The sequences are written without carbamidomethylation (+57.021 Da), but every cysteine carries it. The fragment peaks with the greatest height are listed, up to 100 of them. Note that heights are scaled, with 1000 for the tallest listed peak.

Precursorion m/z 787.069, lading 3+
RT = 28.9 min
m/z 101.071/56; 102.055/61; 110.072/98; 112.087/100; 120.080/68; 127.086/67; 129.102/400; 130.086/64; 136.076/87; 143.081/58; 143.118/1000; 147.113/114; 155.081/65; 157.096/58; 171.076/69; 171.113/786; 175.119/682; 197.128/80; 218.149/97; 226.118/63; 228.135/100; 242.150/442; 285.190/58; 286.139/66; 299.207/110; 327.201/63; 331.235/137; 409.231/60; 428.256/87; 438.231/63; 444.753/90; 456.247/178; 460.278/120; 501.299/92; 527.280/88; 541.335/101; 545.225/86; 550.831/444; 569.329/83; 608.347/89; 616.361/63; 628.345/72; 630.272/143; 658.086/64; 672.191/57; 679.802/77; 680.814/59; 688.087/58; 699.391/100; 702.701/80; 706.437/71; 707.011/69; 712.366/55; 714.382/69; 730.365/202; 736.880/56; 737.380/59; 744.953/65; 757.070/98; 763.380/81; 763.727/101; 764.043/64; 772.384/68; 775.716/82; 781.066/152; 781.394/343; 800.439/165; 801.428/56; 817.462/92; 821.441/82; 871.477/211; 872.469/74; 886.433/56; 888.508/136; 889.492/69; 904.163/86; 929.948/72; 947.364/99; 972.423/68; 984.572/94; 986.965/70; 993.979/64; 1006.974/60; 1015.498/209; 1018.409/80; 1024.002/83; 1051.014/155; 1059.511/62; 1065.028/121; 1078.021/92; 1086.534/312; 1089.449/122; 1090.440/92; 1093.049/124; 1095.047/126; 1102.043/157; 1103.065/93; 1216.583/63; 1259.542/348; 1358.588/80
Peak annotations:
| m/z | ion |
|---|---|
| 175.119 | y1 |
| 817.462 | y7 |
| 409.231 | y7(2+) |
| 888.508 | y8 |
| 444.753 | y8(2+) |
| 501.299 | y9(2+) |
| 550.831 | y10(2+) |
| 608.347 | y11(2+) |
| 736.880 | y13(2+) |
| 1024.002 | y18(2+) |
| 1059.511 | y19(2+) |
| 1095.047 | y20(2+) |
| 730.365 | y20(3+) |
| 171.113 | b2 |
| 242.150 | b3 |
| 1259.542 | b12 |
| 630.272 | b12(2+) |
| 1358.588 | b13 |
| 679.802 | b13(2+) |
| 1093.049 | b21(2+) |
| 628.345 | y5-NH3 |
| 699.391 | y6-NH3 |
| 800.439 | y7-NH3 |
| 871.477 | y8-NH3 |
| 984.572 | y9-NH3 |
| 886.433 | y15-NH3(2+) |
| 929.948 | y16-NH3(2+) |
| 1015.498 | y18-NH3(2+) |
| 1051.014 | y19-NH3(2+) |
| 1086.534 | y20-NH3(2+) |
| 143.118 | a2 |
| 781.066 | p-H2O(3+) |
| 781.394 | p-NH3(3+) |
| 143.081 | internal AA |
| 228.135 | internal NL |
| 101.071 | imm. Q |
| 102.055 | imm. E |
| 112.087 | imm. R-NH3 |
| 737.380 | y13(2+) 13C |
Interpretation: AVAAGNSCRQEDVIATANLSRR 0.90
Calculated monoisotopic mass: 2358.1822 Da | Matched intensity: 59% | Bonds covered: 10 of 21 | From protein: Talin-1 (TLN1, Q9Y490) | Residues: 2189-2210 | Measured neutral mass: 2358.185 Da

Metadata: Organism(s): Homo sapiens. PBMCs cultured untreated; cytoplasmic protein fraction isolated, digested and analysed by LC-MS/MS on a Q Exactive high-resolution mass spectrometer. The sample: material: peripheral blood mononuclear cells; treatment: untreated control; extract: cytoplasmic proteins; method: LC-MS/MS, Q Exactive. The peptides result from digestion with trypsin. The technique used to fragment the peptides was HCD.